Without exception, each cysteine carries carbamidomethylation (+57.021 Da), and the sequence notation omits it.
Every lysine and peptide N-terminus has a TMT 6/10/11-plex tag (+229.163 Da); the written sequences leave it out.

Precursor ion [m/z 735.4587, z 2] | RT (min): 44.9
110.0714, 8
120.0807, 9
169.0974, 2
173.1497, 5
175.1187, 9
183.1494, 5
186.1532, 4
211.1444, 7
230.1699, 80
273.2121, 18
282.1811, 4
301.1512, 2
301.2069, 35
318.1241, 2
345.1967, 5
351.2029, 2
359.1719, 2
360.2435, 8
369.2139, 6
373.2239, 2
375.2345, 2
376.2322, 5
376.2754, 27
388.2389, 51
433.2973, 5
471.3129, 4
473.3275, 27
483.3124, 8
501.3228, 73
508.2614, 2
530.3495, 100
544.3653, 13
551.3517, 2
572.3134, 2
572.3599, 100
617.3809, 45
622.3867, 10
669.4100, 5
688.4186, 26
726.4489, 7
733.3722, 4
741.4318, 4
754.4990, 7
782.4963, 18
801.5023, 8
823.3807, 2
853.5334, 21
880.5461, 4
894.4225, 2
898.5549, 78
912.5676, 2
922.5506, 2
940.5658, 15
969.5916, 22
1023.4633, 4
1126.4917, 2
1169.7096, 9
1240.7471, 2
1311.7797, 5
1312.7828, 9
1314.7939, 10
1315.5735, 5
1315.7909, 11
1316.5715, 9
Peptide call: ASLAPLASPGK - firm
PTMs: only the fixed ones
Elemental formula: C61[13C]8H118N14[15N]2O18
Calculated mass: 1468.9019 Da
Bond coverage: 10 of 10
Measured neutral mass: 1468.903 Da
Order taken from the database: none
Ion assignments: 376.28: y1, 433.30: y2, 530.35: y3, 617.38: y4, 688.42: y5, 801.50: y6, 898.55: y7, 969.59: y8, 1169.71: y10, 301.21: b1, 388.24: b2, 501.32: b3, 572.36: b4, 669.41: b5, 782.50: b6, 853.53: b7, 940.57: b8, 880.55: y7-18, 483.31: b3-18, 922.55: b8-18, 273.21: a1, 360.24: a2, 473.33: a3, 544.37: a4, 754.50: a6, 912.57: a8, 726.45: p-18^2, 169.10: internal-AP, 183.15: internal-PL-28, 211.14: internal-PL, 282.18: internal-LAP, 369.21: internal-SLAP, 230.17: intact tag
Likely interfering peptide: DYWEAELCR, charge 2, m/z 735.85; its peaks: 175.12: y1, 508.26: b2, 823.38: b4, 894.42: b5, 1023.46: b6, 1126.49: y8

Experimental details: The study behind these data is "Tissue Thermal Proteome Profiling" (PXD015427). This sample is of Rattus norvegicus origin. Digestion enzyme: trypsin. MS instrument: Q Exactive | fragmentation: HCD.